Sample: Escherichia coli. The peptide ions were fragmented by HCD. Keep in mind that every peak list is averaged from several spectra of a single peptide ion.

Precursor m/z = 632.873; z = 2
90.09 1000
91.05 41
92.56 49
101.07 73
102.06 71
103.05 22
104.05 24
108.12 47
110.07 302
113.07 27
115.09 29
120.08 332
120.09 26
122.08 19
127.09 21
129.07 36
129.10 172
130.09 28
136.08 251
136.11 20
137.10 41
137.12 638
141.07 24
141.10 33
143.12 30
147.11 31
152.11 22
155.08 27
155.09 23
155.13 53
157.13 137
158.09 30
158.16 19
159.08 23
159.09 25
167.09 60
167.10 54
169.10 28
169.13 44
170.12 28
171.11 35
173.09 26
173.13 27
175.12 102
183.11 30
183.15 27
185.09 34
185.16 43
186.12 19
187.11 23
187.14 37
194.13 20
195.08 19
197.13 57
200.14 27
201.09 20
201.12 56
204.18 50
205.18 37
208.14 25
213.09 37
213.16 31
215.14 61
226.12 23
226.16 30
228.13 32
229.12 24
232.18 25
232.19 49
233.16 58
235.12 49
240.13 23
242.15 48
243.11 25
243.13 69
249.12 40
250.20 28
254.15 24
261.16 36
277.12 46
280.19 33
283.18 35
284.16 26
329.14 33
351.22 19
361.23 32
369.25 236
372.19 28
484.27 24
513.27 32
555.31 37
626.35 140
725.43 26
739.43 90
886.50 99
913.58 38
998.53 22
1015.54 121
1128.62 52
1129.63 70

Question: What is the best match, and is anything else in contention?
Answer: K[Label:13C(6)15N(2)]LEFLAADALR[Label:13C(6)15N(4)] (99%)

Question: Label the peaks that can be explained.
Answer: 102.06 [imm(E)], 120.08 [imm(F)], 232.19 [b2-H2O], 250.20 [b2], 361.23 [b3-H2O], 369.25 [y3], 484.27 [y4], 555.31 [y5], 626.35 [y6], 739.43 [y7], 886.50 [y8], 1015.54 [y9], 1128.62 [y10], 1129.63 [y10 13C]

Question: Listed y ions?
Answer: y3, y4, y5, y6, y7, y8, y9 and y10.